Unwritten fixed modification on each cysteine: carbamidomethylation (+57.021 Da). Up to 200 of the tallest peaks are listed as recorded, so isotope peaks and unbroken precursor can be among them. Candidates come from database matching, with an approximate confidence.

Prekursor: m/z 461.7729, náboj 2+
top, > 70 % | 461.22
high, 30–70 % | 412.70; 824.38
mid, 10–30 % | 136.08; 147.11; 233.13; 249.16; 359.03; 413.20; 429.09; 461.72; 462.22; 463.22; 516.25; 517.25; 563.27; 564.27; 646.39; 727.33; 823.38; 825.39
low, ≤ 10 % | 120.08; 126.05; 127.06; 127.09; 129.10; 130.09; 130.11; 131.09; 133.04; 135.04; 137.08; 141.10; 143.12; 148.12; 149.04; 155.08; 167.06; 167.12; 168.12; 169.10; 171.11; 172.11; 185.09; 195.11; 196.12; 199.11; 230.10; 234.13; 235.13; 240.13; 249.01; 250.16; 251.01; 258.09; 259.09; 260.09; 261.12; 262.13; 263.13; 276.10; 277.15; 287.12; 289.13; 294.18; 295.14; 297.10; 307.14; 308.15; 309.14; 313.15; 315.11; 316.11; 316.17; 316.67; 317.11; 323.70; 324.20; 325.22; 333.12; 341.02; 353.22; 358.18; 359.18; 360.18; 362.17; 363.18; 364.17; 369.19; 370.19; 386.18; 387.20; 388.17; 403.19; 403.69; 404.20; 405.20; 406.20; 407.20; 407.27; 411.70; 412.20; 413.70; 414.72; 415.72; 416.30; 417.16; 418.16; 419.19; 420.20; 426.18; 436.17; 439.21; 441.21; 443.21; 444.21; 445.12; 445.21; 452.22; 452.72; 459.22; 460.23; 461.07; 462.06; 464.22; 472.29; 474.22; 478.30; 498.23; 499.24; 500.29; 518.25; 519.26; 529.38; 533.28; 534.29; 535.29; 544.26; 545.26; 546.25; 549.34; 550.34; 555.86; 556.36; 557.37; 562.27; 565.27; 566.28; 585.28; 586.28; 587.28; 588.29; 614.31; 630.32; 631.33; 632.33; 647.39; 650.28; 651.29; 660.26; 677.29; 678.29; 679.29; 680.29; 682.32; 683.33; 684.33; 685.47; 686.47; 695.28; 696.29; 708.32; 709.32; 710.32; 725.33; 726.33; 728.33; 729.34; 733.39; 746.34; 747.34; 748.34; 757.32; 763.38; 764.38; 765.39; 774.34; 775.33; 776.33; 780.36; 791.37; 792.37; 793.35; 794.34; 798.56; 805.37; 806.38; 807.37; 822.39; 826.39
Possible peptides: {"YIPAAIFK": "98%"}
Modified residues: none
Intensity explained: 13%
Bonds covered: 6 of 7
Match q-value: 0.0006
Species: Mus musculus
Explained peaks:
  147.11 y1
  294.18 y2
  407.27 y3
  478.30 y4
  549.34 y5
  646.39 y6
  323.70 y6^2
  277.15 b2
  129.10 y1-18
  130.09 y1-17
  249.16 a2
  120.08 imm F
  136.08 imm Y
  130.11 y1-18 M+1
  131.09 y1-17 M+1
  137.08 imm Y M+1
  148.12 y1 M+1
  250.16 a2 M+1
  324.20 y6^2 M+1
  550.34 y5 M+1
  647.39 y6 M+1

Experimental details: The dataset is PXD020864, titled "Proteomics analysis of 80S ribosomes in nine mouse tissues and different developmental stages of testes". Biological source: Mus musculus. enzyme=trypsin. Note that the data were acquired on Orbitrap Fusion Lumos with HCD fragmentation.